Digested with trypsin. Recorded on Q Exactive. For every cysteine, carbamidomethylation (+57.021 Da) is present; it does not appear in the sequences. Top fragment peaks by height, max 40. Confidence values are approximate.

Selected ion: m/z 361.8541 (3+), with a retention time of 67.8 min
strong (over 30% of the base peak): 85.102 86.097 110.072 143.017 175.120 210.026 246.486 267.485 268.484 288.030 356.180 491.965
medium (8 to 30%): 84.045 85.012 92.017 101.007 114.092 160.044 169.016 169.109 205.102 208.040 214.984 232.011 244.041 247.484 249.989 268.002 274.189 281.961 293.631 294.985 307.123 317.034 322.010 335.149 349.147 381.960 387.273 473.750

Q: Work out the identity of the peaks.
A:
y(1)+: 175.120
y(2)+: 274.189
y(3)+: 387.273
y(7)++: 473.750
b(3)++: 205.102
b(5)++: 349.147
prec-NH3+++: 356.180
imm. Q-NH3: 84.045
imm. L/I: 86.097
imm. H: 110.072

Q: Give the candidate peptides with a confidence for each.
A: HRDCQLVR (confidence 99%)